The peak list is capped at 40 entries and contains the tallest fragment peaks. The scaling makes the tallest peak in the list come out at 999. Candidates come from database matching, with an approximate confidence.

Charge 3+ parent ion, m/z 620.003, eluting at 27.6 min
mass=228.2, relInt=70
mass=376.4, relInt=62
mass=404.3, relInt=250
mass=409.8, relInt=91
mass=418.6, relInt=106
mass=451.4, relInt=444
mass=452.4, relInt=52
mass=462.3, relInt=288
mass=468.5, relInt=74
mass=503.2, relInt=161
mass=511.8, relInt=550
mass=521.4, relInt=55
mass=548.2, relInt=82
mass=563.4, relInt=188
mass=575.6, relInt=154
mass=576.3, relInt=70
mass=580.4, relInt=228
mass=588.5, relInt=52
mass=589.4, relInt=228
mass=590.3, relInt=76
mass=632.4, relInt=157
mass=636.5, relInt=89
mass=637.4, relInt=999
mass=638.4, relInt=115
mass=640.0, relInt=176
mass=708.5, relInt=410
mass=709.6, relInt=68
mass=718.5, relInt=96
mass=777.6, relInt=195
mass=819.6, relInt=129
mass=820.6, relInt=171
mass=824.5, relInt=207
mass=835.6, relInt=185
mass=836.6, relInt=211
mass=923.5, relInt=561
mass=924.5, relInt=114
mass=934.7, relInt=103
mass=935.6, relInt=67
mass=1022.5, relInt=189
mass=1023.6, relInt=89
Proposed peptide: [iTRAQ8plex]-TDSSEVVQAGEK[iTRAQ8plex]
How sure: high
Close rivals: nothing close
Modifications: an iTRAQ 8-plex tag on the N-terminus and an iTRAQ 8-plex tag on K12; Formula: C64[13C]14H132N20[15N]2O29; Calculated mass: 1856.9941 Da; Share of listed intensity explained: 66%; Bonds covered: 8 of 11; Measured neutral mass: 1856.987 Da
Ion assignments:
y1: 451.4
y2: 580.4
y3: 637.4
y4: 708.5
y5: 836.6
y6(2+): 468.5
b2: 521.4
b5: 824.5
b6: 923.5
b6(2+): 462.3
b7: 1022.5
b7(2+): 511.8
b10(2+): 640.0
y2-17: 563.4
y1 iso1: 452.4
y3 iso1: 638.4
y4 iso1: 709.6
b6 iso1: 924.5
b7 iso1: 1023.6

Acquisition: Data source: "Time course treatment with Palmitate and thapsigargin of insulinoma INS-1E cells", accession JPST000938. Species of origin: Rattus rattus. Conditions of this sample: material: INS-1E insulinoma cells; strain: INS-1E. Proteolysis: trypsin. Instrument = LTQ Orbitrap Velos; fragmentation = CID. The fragment scans are low resolution (about ±0.5 m/z).